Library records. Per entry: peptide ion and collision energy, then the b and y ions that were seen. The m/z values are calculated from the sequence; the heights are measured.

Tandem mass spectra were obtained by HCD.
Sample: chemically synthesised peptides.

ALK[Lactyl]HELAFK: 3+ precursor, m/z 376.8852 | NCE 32
147.113[662] <y1+>
183.113[74] <y3++>
185.128[238] <b2+>
294.181[352] <y2+>
326.177[15] <b5++>
365.218[295] <y3+>
372.706[85] <y6++>
382.719[42] <b6++>
385.245[24] <b3+>
472.764[999] <y7++>
478.302[23] <y4+>
522.303[72] <b4+>
529.306[370] <y8++>
607.345[216] <y5+>
651.346[222] <b5+>
744.404[309] <y6+>
764.430[83] <b6+>
835.467[49] <b7+>
944.520[75] <y7+>

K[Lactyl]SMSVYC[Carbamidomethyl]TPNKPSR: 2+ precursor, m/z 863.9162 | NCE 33
175.119[266] <y1+>
288.155[582] <b2+>
359.204[627] <y3+>
419.196[503] <b3+>
487.299[77] <y4+>
506.228[109] <b4+>
698.394[999] <y6+>
768.360[70] <b6+>
799.442[303] <y7+>

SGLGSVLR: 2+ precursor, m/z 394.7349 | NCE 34
145.061[47] <b2+>
175.119[720] <y1+>
258.145[37] <b3+>
266.166[27] <y5++>
288.203[155] <y2+>
387.271[161] <y3+>
474.303[999] <y4+>
531.325[502] <y5+>
644.409[56] <y6+>
701.430[36] <y7+>

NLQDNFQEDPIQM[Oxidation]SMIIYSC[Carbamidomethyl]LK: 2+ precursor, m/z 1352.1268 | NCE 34
147.113[546] <y1+>
228.134[906] <b2+>
260.197[710] <y2+>
356.193[999] <b3+>
732.331[548] <b6+>

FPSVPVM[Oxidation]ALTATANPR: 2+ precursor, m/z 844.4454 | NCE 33
175.119[139] <y1+>
245.128[382] <b2+>
272.172[136] <y2+>
332.160[646] <b3+>
386.215[32] <y3+>
431.229[174] <b4+>
457.252[67] <y4+>
528.282[84] <b5+>
558.299[134] <y5+>
629.335[426] <y12++>
629.337[426] <y6+>
678.869[32] <y13++>
730.384[494] <y7+>
770.911[26] <y15++>
843.468[291] <y8+>
914.505[418] <y9+>
1061.541[273] <y10+>
1160.609[77] <y11+>
1257.662[999] <y12+>
1356.730[42] <y13+>
1443.762[84] <y14+>

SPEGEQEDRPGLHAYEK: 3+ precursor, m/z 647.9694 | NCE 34
147.113[205] <y1+>
185.092[433] <b2+>
276.155[168] <y2+>
314.135[141] <b3+>
324.161[15] <y5++>
371.156[37] <b4+>
439.219[248] <y3+>
457.740[16] <y8++>
500.199[40] <b5+>
510.256[205] <y4+>
514.718[8] <b9++>
535.791[99] <y9++>
591.755[7] <b11++>
593.304[108] <y10++>
628.257[9] <b6+>
647.315[119] <y5+>
657.826[81] <y11++>
716.826[64] <b13++>
721.855[226] <y12++>
752.345[51] <b14++>
760.399[10] <y6+>
786.376[116] <y13++>
814.887[999] <y14++>
817.420[11] <y7+>
833.876[19] <b15++>
872.327[7] <b8+>
879.408[769] <y15++>
898.398[20] <b16++>
914.473[136] <y8+>
927.935[89] <y16++>
1028.428[12] <b9+>
1070.574[74] <y9+>
1185.601[36] <y10+>
1295.586[23] <b12+>
1314.644[35] <y11+>

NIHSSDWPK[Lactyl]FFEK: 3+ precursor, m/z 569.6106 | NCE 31
147.113[305] <y1+>
226.616[3] <b4++>
228.134[59] <b2+>
276.155[108] <y2+>
285.650[6] <y4++>
327.646[30] <b6++>
365.193[134] <b3+>
420.685[2] <b7++>
423.224[131] <y3+>
434.234[596] <y6++>
452.225[63] <b4+>
539.257[53] <b5+>
570.292[999] <y4+>
628.303[5] <y9++>
642.804[6] <b10++>
654.284[454] <b6+>
740.349[10] <y11++>
770.408[197] <y5+>
780.859[8] <b12++>
796.891[15] <y12++>
840.363[173] <b7+>
867.461[539] <y6+>
937.416[8] <b8+>
1053.540[2] <y7+>
1137.532[12] <b9+>

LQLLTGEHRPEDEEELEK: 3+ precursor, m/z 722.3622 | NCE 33
147.113[188] <y1+>
242.150[999] <b2+>
276.155[158] <y2+>
355.234[287] <b3+>
389.239[136] <y3+>
468.318[11] <b4+>
518.282[73] <y4+>
559.248[7] <y9++>
569.366[4] <b5+>
637.299[27] <y10++>
637.846[3] <b11++>
647.325[30] <y5+>
695.360[12] <b12++>
705.828[202] <y11++>
770.350[25] <y12++>
776.367[88] <y6+>
798.860[231] <y13++>
849.384[579] <y14++>
888.924[60] <b15++>
891.394[38] <y7+>
892.489[5] <b8+>
905.926[487] <y15++>
945.466[49] <b16++>
962.468[785] <y16++>
1009.987[22] <b17++>
1026.498[43] <y17++>
1048.590[14] <b9+>
1117.490[111] <y9+>
1273.591[28] <y10+>
1410.650[24] <y11+>
1596.714[12] <y13+>
1697.761[13] <y14+>

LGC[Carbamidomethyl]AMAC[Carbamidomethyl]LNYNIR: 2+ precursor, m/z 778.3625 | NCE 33
171.113[86] <b2+>
175.119[240] <y1+>
288.203[148] <y2+>
331.143[311] <b3+>
402.181[71] <b4+>
402.246[110] <y3+>
533.221[24] <b5+>
565.309[94] <y4+>
577.776[15] <y9++>
604.258[17] <b6+>
679.352[235] <y5+>
792.436[263] <y6+>
952.467[701] <y7+>
1023.504[999] <y8+>
1154.545[638] <y9+>
1225.582[399] <y10+>
1442.634[98] <y12+>

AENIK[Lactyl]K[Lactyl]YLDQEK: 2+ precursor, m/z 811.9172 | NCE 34
147.113[529] <y1+>
201.087[617] <b2+>
315.130[999] <b3+>
404.214[234] <y3+>
519.241[722] <y4+>
628.330[252] <b5+>
632.325[359] <y5+>
795.388[854] <y6+>
828.446[261] <b6+>
995.504[895] <y7+>
1195.620[785] <y8+>
1308.705[263] <y9+>